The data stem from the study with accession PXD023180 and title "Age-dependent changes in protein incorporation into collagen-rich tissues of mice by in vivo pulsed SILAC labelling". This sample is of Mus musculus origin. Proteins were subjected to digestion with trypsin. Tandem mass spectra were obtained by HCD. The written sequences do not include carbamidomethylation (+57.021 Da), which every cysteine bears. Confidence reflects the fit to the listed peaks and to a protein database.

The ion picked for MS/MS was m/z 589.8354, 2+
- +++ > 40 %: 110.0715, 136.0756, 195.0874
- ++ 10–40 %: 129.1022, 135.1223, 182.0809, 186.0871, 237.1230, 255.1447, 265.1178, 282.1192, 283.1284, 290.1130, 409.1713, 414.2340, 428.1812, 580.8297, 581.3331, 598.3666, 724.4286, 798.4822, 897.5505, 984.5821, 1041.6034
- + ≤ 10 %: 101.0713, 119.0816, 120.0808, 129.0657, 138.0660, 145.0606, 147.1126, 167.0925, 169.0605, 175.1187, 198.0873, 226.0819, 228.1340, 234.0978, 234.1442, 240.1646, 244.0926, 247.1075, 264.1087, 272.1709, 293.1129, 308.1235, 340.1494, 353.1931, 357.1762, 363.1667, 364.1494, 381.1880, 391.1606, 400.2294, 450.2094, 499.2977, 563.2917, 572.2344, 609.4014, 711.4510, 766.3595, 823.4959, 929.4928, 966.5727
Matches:
- HGSVSIVVGAPR	near certain, 99%
Modified residues: none; Elemental formula: C51H87N17O15; Calculated mass: 1177.6568 Da; Precursor mass error: -0.4 ppm; Backbone bonds with an ion: 10 of 11; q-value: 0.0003; From protein: Integrin alpha-IIb (Itga2b, Q9QUM0); Protein's organism: Mus musculus; Precursor neutral mass: 1177.656 Da
Peak annotations:
internal-GA-CO	101.0713
imm(H)	110.0715
internal-GA	129.0657
internal-GS	145.0606
a2	167.0925
y1	175.1187
b2	195.0874
internal-VGA	228.1340
y2-NH3	255.1447
b3-H2O	264.1087
y2	272.1709
b3	282.1192
a4	353.1931
b4	381.1880
y4	400.2294
b5-H2O	450.2094
y5	499.2977
b6-H2O	563.2917
precursor-H2O++	580.8297
y6	598.3666
y7	711.4510
y8	798.4822
y9	897.5505
y10-H2O	966.5727
y10	984.5821
y11	1041.6034